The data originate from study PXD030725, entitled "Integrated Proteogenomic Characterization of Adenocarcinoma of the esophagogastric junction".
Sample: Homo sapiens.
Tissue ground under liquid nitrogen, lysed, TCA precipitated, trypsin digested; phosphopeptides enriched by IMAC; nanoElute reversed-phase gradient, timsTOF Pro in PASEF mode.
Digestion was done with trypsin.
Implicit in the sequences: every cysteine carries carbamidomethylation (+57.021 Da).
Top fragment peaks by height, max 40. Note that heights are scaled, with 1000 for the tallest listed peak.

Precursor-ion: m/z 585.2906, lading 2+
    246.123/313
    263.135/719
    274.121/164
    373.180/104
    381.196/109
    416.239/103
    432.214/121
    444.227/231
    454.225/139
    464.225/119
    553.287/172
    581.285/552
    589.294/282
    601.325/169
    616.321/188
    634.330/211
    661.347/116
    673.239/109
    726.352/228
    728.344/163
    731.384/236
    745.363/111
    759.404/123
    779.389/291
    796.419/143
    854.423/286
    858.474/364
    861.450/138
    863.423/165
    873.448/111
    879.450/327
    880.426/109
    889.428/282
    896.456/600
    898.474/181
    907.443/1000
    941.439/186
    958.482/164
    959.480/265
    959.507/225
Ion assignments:
263.135 y2
589.294 y5
726.352 y6
896.456 y8
274.121 b2
444.227 b4
581.285 b5
779.389 b7
907.443 b8
454.225 b8^2
381.196 b7-18^2
889.428 b8-18
246.123 a2
553.287 a5
879.450 a8
464.225 int(HPTQ)
Peptide: CIAVHPTQPF
Reliability: 99%
Monoisotopic mass: 1168.5699 Da; Precursor mass error: -2.8 ppm; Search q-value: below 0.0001; Source protein: Coatomer subunit beta' (COPB2, P35606); Protein positions: 104-113; Taxon: Homo sapiens; Observed mass: 1168.567 Da; Peptide ends: one end was not made by the enzyme; Stretches of unproven order: C1-I2, A3-V4, P6-T7, P9-F10